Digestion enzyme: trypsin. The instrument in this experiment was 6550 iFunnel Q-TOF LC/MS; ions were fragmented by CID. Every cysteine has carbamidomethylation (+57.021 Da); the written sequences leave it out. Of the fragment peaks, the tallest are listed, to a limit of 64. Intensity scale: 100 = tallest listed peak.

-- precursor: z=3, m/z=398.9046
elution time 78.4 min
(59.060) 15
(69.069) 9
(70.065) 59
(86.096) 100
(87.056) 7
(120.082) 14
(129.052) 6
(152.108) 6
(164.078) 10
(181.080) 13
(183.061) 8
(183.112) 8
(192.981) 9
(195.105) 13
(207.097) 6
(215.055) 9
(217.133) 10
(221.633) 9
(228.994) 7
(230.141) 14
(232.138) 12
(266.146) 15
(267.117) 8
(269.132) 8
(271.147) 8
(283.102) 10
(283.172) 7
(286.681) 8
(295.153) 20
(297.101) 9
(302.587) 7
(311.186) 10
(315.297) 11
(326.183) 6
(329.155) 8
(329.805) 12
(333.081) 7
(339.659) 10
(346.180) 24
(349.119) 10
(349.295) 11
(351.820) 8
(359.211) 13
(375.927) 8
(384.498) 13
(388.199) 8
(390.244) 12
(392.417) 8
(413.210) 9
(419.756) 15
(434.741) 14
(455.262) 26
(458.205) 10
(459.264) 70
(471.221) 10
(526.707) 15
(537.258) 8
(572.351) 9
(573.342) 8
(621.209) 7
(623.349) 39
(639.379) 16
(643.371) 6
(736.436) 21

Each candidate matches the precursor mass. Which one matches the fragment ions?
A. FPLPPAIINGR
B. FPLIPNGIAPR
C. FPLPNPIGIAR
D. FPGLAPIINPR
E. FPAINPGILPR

Choose A, FPLPPAIINGR.

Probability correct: 98%
Annotated peaks: 232.138 -> y2, 346.180 -> y3, 459.264 -> y4, 230.141 -> y4²⁺, 572.351 -> y5, 286.681 -> y5²⁺, 455.262 -> b4, 623.349 -> b6, 736.436 -> b7, 329.155 -> y3-NH3, 217.133 -> a2, 266.146 -> internal PPA, 70.065 -> P immonium, 86.096 -> L/I immonium, 87.056 -> N immonium, 120.082 -> F immonium